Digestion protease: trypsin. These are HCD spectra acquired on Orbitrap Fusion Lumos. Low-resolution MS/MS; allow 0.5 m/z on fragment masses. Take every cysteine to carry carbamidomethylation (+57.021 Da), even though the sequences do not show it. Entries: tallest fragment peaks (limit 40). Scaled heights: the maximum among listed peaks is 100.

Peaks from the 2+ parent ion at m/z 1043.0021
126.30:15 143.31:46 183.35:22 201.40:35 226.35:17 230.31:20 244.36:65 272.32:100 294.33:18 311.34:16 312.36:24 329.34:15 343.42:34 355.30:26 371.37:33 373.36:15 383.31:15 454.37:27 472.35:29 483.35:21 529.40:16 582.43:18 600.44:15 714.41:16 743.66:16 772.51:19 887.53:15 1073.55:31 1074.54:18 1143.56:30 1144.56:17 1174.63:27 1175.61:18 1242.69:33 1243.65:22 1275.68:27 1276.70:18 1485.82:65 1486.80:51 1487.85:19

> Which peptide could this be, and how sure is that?
AAEVTQPLTTGEDENGEVPK, probability 0.99

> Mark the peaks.
y2+ 244.36, y3+ 343.42, y5+ 529.40, y7+ 772.51, y8+ 887.53, y10+ 1073.55, y11+ 1174.63, y12+ 1275.68, y14+ 1485.82, y14++ 743.66, b2+ 143.31, b3+ 272.32, b4+ 371.37, b6+ 600.44, y2-H2O+ 226.35, b6-H2O+ 582.43, b5-H2O+ or y4-H2O+ 454.37, b5+ or y4+ 472.35, y10+ isotope 1074.54, y11+ isotope 1175.61, y12+ isotope 1276.70, y14+ isotope 1486.80

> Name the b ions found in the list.
b2, b3, b4 and b6.

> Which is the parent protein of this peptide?
b(0,+)-type amino acid transporter 1 (A0A913XJG3), residues 7 to 26.

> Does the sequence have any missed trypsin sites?
Count: 0.